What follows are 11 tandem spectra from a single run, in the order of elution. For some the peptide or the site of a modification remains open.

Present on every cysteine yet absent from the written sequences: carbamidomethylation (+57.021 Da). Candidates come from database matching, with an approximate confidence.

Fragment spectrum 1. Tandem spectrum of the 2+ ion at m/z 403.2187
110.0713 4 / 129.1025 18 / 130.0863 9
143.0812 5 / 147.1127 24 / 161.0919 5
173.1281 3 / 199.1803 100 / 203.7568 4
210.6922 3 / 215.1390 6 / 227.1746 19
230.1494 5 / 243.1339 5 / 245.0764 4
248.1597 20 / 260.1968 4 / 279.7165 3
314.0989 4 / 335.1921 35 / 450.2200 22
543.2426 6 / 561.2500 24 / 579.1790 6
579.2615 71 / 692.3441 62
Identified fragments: y1-H2O = 129.1025 | y1-NH3 = 130.0863 | y1 = 147.1127 | a2 = 199.1803 | int. LE-CO = 215.1390 | b2 = 227.1746 | int. LE = 243.1339 | y4 = 450.2200 | y5-H2O = 561.2500 | y5 = 579.2615 | y6 = 692.3441
ID: LLETDSK
Estimated confidence: 0.80
Not ruled out: none
Observed mass: 804.423 Da

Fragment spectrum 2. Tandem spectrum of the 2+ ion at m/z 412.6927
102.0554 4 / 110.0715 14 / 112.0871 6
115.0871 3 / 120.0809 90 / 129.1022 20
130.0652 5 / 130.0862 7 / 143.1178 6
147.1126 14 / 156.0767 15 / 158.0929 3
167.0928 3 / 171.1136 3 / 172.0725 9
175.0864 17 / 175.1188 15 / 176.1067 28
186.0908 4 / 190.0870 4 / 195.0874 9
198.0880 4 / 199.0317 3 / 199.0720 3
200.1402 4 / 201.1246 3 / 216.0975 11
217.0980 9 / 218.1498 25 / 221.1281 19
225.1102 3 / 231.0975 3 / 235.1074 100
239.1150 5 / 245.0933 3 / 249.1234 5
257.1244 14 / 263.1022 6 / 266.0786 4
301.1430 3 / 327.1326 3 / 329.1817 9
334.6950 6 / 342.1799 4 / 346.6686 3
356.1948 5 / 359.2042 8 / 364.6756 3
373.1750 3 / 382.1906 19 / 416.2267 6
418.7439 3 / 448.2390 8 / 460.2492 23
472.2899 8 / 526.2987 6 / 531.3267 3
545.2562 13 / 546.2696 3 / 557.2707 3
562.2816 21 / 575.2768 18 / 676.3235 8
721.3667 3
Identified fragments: Imm-E = 102.0554 | Imm-F = 120.0809 | y1-H2O = 129.1022 | y1-NH3 = 130.0862 | y1 = 147.1126 | int. NT-H2O = 198.0880 | y2-H2O = 200.1402 | y2-NH3 = 201.1246 | int. NT = 216.0975 | y2 = 218.1498 | int. TE = 231.0975 | a2 = 235.1074 | b2-H2O = 245.0933 | b2 = 263.1022 | y3-H2O = 329.1817 | y6-NH3²⁺ = 346.6686 | y4 = 448.2390 | y5-NH3 = 545.2562 | y5 = 562.2816
ID: DFNTEAK
Estimated confidence: 0.50
Not ruled out: none
Observed mass: 823.371 Da

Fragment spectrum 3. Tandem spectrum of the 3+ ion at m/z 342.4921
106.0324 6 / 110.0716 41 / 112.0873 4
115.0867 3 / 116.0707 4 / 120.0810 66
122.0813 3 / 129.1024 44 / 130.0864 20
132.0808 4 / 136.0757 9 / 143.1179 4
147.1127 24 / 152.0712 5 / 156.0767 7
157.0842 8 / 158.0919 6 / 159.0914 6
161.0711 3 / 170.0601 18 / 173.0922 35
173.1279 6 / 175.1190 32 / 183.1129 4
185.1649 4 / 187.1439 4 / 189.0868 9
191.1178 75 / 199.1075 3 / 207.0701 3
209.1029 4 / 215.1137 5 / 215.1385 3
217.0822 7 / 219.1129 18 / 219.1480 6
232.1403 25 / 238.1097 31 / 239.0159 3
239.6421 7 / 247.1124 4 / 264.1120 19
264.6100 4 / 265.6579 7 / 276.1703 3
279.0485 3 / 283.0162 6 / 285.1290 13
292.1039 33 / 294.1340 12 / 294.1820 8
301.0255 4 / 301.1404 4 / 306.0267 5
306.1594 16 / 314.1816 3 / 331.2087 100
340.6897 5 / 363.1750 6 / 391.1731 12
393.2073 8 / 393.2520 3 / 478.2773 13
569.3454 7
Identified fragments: -
ID: unidentified
Observed mass: 1024.454 Da

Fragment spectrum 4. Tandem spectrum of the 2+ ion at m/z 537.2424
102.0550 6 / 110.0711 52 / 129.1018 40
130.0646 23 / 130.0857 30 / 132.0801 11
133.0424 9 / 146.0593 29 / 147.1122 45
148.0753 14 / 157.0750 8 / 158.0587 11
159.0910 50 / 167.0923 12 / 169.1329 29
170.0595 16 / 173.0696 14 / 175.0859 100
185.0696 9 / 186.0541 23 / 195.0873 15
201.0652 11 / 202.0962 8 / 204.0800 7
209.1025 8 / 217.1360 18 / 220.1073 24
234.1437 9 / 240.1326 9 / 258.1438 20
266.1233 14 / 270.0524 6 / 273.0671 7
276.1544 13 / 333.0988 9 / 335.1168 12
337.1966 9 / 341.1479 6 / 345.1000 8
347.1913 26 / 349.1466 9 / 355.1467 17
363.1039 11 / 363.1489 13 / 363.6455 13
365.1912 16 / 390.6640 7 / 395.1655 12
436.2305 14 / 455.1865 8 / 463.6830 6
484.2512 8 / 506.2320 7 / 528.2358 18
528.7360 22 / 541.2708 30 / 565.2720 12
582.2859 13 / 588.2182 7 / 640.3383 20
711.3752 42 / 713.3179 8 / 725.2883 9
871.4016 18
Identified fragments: -
ID: unidentified
Observed mass: 1072.470 Da

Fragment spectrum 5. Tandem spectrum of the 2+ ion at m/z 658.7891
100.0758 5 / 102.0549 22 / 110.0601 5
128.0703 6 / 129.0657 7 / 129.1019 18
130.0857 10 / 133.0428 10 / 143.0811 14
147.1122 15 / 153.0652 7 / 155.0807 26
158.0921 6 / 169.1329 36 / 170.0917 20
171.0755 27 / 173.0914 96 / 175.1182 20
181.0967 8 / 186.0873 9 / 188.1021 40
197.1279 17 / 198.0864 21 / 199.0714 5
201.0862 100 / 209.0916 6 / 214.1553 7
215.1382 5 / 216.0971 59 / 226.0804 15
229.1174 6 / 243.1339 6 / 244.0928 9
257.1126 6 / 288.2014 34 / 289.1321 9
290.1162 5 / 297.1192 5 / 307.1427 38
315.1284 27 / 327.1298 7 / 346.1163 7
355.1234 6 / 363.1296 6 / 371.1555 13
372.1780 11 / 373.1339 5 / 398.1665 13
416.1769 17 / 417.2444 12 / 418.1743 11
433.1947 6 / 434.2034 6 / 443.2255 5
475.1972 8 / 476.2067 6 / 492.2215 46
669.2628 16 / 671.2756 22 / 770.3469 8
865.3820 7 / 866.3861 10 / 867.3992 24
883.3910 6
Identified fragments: -
ID: not identified
Observed mass: 1315.564 Da

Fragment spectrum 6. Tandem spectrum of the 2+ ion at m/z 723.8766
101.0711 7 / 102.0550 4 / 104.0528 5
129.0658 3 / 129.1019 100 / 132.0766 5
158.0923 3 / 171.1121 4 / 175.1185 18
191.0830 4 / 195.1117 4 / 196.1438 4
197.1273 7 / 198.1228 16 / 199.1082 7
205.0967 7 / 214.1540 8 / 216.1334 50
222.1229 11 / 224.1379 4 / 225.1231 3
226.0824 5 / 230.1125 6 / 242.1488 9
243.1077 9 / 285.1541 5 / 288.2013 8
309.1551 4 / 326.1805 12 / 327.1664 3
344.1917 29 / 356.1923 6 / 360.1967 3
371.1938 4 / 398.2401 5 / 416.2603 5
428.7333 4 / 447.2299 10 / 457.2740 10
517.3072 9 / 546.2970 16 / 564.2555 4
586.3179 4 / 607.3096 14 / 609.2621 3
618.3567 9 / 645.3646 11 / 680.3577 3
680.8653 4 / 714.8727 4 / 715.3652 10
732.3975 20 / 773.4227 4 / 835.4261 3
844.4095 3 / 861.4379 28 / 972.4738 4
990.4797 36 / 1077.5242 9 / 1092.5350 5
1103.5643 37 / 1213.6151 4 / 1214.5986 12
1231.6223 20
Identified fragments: Imm-Q = 101.0711 | Imm-E = 102.0550 | y1-NH3 = 158.0923 | y1 = 175.1185 | b2-H2O = 198.1228 | b2-NH3 = 199.1082 | int. QL-CO = 214.1540 | b2 = 216.1334 | int. TQ = 230.1125 | int. QL = 242.1488 | y2 = 288.2013 | b3-H2O = 326.1805 | b3-NH3 = 327.1664 | b3 = 344.1917 | int. QLE = 371.1938 | y3 = 416.2603 | b4 = 457.2740 | y4 = 517.3072 | b5 = 586.3179 | y10-H2O²⁺ = 607.3096 | y5 = 618.3567 | y11²⁺ = 680.3577 | y11²⁺ M+1 = 680.8653 | prec-H2O²⁺ = 714.8727 | b6 = 715.3652 | y6 = 732.3975 | y7-NH3 = 844.4095 | y7 = 861.4379 | y8-H2O = 972.4738 | y8 = 990.4797 | y9 = 1103.5643 | y10-H2O = 1213.6151 | y10-NH3 = 1214.5986 | y10 = 1231.6223
ID: SKQLEENTTQLR
Estimated confidence: 0.90
Not ruled out: none
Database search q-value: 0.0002
Protein: Leucine-rich repeat-containing protein DDB_G0290503 isoform X1 (LOC106569441, A0ABM3CUI0)
Organism: Salmo salar
Observed mass: 1445.739 Da
Order not shown by the fragments: none

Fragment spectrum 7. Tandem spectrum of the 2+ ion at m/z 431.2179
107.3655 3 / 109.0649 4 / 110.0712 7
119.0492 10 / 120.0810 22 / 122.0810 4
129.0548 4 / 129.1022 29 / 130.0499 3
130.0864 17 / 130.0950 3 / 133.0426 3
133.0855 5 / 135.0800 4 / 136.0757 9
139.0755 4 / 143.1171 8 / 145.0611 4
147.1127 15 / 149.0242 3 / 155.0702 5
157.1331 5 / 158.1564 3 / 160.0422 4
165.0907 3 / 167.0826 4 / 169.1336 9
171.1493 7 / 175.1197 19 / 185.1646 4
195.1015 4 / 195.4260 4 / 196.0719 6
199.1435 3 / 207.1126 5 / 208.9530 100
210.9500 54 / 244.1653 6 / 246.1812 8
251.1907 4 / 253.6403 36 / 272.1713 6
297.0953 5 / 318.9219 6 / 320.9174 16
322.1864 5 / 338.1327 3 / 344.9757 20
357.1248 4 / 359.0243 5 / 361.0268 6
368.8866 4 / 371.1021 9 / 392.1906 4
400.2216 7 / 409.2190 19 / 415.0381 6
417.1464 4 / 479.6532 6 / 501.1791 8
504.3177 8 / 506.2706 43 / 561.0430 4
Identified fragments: -
ID: not identified
Observed mass: 860.421 Da

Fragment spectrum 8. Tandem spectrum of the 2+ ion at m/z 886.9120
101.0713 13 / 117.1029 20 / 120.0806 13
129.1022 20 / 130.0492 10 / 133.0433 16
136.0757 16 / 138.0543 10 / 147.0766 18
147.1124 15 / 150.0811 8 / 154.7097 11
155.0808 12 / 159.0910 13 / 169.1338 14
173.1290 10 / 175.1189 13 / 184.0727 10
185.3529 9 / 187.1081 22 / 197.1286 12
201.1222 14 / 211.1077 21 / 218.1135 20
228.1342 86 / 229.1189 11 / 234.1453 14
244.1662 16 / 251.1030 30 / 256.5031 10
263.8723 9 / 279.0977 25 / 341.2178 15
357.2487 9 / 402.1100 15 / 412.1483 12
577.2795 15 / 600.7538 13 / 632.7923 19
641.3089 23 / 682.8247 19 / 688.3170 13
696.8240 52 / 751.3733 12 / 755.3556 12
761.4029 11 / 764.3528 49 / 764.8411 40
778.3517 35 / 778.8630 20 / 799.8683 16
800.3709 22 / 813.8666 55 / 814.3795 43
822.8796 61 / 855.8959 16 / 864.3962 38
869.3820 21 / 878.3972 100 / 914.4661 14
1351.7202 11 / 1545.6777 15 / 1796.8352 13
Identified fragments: -
ID: no confident match
Observed mass: 1771.809 Da

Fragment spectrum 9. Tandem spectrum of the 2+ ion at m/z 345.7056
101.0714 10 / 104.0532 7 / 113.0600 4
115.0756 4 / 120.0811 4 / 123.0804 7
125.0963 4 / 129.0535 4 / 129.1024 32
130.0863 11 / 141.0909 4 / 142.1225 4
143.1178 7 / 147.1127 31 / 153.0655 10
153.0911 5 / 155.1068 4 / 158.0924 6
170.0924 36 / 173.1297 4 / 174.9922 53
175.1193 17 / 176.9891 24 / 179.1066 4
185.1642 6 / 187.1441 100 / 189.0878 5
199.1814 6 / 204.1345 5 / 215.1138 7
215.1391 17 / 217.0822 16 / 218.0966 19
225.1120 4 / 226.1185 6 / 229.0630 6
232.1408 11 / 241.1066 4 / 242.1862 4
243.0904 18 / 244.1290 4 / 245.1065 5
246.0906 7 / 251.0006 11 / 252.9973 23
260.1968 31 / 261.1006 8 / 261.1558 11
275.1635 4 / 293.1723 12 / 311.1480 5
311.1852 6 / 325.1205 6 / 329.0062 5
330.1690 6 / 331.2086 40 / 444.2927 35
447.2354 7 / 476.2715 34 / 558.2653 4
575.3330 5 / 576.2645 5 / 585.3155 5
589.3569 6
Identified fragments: -
ID: unassigned
Observed mass: 689.397 Da

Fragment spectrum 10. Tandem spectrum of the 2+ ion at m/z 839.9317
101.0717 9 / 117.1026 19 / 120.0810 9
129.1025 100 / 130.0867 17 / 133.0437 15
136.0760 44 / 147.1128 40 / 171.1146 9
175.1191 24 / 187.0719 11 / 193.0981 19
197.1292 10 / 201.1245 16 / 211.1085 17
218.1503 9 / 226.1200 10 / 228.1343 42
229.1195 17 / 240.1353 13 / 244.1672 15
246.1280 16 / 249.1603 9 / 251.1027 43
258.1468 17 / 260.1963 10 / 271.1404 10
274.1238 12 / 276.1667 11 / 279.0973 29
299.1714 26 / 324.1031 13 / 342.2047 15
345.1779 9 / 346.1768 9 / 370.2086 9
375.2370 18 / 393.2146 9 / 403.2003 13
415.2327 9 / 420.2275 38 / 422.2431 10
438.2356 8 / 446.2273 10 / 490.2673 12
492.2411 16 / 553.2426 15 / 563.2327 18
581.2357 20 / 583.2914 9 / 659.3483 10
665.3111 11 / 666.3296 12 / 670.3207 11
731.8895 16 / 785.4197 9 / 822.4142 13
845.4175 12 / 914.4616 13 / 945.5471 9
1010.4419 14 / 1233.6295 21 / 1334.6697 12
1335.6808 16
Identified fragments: Imm-Q = 101.0717 | Imm-C(cam) = 133.0437 | y1 = 175.1191 | y2 = 276.1667 | b3 = 345.1779 | y3 = 375.2370 | b4 = 446.2273 | y4 = 490.2673 | y13²⁺ = 731.8895 | y8 = 945.5471 | y11 = 1233.6295 | y12 = 1334.6697 | y12 M+1 = 1335.6808
ID: TDKTGCATQIIDVTR
Estimated confidence: 0.90
Not ruled out: none
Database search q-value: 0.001
Protein: Alpha-2-macroglobulin (LOC106580937, A0ABM3DLD8)
Organism: Salmo salar
Observed mass: 1677.849 Da
Order not shown by the fragments: T1-D2, G5-A7, T8-I11

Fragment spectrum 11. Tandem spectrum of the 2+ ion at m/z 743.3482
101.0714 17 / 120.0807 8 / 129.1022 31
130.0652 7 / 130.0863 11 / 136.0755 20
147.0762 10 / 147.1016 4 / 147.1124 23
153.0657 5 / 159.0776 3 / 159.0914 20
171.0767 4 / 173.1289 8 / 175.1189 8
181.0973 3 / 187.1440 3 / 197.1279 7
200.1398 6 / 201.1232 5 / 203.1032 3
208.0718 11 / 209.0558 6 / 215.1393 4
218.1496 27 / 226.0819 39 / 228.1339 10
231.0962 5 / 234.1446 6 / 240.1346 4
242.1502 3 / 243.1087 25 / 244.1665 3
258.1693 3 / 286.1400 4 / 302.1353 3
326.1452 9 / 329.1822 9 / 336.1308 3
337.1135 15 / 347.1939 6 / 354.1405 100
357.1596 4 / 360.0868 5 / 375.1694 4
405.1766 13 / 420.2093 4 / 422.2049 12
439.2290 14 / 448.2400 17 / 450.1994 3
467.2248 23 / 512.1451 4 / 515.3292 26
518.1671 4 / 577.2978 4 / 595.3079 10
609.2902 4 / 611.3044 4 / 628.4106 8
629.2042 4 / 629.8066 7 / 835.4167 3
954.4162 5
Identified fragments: -
ID: not identified
Observed mass: 1484.682 Da

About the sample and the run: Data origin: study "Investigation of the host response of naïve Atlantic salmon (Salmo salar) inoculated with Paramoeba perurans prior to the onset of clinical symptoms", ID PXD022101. Derived from Salmo salar. Sample conditions: material: blood serum. Digestion protease: trypsin. Data were collected with HCD fragmentation on Q Exactive.